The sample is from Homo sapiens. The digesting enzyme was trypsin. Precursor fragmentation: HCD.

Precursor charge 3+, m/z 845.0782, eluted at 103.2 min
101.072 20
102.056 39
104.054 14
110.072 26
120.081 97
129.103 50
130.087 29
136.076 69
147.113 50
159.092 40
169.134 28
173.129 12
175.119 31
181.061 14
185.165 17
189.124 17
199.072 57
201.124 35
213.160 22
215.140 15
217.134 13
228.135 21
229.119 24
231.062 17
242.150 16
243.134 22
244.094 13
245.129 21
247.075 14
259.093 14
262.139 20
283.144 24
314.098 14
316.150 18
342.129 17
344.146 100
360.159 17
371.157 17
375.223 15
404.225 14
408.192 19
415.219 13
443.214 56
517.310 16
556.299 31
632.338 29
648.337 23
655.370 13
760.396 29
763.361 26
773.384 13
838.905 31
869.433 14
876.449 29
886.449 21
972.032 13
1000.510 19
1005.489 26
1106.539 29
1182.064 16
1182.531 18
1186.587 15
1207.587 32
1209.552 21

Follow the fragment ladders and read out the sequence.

The precursor has m/z 845.0782 and charge 3+, which gives a neutral mass of 2532.213 Da.

Start at 19.018 (water plus a proton) and follow the y series from the C-terminus:
y1 147.113: +128.095 = K
y2 262.139: +115.026 = D
y3 375.223: +113.084 = L/I
y5 648.337: +273.114 = a gap (could be C(+57.02) + L/I, or S + W, in either order)
y6 763.361: +115.024 = D
y7 876.449: +113.088 = L/I
y8 1005.489: +129.040 = E
y9 1106.539: +101.050 = T
y10 1207.587: +101.048 = T
End of the y ladder to MH+: 1325.63 = a gap of unknown composition

b series, reading in from the N-terminus, initial value a proton (1.007):
b2 231.062: +230.055 = possibly D + D
b3 344.146: +113.084 = L/I
b4 443.214: +99.068 = V
b5 556.299: +113.085 = L/I
b6 655.370: +99.071 = V

From b 655.370, y 1207.587 and the neutral mass: 671.27 = a gap of unknown composition

Result: <230.055>LVLV<671.27>TTELD<273.114>LDK, incomplete where a mass is shown. L stands for leucine or isoleucine, which have the same mass.

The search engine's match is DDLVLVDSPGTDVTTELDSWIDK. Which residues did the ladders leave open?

- DD: calculated 230.054, observed 230.055
- DSPGTDV: calculated 671.276, observed 671.27
- SW: calculated 273.111, observed 273.114
The whole peptide comes to 2532.212 Da, against 2532.213 measured.

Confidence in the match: secure
Ion assignments:
344.146 → b3+
443.214 → b4+
147.113 → y1+
129.103 → y1-H2O+
159.092 → Imm-W
102.056 → Imm-E
1207.587 → y10+
556.299 → b5+
838.905 → y15++
876.449 → y7+
130.087 → y1-NH3+
1106.539 → y9+
763.361 → y6+
1005.489 → y8+
648.337 → y5+
262.139 → y2+
316.150 → a3+
371.157 → internal-PGTD
231.062 → b2+
375.223 → y3+
415.219 → a4+
655.370 → b6+